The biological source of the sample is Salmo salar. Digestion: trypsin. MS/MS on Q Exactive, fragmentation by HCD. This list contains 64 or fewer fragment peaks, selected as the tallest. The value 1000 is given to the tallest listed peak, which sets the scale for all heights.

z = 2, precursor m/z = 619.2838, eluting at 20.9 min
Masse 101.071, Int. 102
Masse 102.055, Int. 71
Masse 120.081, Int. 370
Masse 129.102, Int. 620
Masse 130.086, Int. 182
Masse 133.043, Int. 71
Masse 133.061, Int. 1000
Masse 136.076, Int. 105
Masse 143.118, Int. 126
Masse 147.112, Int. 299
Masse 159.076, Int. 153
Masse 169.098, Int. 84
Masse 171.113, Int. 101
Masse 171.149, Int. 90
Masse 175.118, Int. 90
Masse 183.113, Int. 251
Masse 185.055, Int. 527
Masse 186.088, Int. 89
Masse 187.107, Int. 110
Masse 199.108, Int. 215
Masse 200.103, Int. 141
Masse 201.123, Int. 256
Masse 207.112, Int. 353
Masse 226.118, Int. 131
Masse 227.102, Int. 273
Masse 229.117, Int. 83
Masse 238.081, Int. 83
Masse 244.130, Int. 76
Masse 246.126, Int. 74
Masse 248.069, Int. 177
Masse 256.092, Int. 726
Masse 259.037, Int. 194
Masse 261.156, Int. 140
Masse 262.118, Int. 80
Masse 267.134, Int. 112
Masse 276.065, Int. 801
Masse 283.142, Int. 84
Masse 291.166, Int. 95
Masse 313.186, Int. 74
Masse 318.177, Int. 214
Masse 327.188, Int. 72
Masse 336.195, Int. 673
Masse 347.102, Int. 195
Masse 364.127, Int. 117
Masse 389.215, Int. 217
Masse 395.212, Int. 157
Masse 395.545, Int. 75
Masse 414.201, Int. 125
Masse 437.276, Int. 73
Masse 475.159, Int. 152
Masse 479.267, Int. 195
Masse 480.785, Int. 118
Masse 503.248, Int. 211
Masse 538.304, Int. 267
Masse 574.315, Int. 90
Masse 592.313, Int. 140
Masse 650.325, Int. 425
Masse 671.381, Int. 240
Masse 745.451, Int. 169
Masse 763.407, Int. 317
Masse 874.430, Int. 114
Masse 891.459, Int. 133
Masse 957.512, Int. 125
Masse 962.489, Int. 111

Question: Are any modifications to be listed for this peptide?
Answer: Yes. Present: carbamidomethylation on C2.

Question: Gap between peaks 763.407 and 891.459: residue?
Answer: The interval measures 128.052 and matches glutamine (Q), residue mass 128.059.

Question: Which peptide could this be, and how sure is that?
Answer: {"DC[+57.0215]AQIFNAGNK": "very high"}

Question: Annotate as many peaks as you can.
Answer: y1 147.112 | y2 261.156 | y3 318.177 | y4 389.215 | y6 650.325 | y7 763.407 | y8 891.459 | b2 276.065 | b3 347.102 | b4 475.159 | y1-H2O 129.102 | y1-NH3 130.086 | y2-NH3 244.130 | y8-NH3 874.430 | a2 248.069 | internal AQI 313.186 | immonium Q 101.071 | immonium F 120.081 | immonium C(cam) 133.043

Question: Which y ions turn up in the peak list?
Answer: y1, y2, y3, y4, y6, y7 and y8.